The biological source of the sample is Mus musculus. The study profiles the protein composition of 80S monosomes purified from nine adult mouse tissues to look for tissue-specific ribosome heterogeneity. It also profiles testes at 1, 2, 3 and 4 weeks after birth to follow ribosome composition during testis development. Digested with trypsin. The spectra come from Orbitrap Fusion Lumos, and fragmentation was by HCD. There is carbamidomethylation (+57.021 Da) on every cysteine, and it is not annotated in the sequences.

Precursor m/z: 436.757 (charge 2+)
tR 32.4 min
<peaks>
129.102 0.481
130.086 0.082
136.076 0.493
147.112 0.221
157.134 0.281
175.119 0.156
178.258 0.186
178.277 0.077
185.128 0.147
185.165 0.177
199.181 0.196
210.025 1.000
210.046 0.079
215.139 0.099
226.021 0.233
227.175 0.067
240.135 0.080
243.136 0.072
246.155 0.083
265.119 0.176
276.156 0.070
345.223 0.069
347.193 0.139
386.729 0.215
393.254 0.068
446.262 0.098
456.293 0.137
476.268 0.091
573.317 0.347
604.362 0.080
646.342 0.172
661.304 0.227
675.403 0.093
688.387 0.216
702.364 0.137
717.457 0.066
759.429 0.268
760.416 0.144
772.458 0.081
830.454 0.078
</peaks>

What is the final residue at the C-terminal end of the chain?
That is lysine (K).

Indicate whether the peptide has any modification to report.
The answer is no.

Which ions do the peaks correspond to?
y1-H2O 129.10, a2 157.13, y7 759.43, y1 147.11, y6 688.39, b2 185.13, y3 347.19, y4 446.26, y1-NH3 130.09, y2 276.16

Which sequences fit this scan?
LALEVAEK 0.99

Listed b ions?
b2.

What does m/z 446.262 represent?
The annotation at m/z 446.262 is y4, which stands for the last 4 residues (VAEK), charge 1+.

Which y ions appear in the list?
y1, y2, y3, y4, y6 and y7.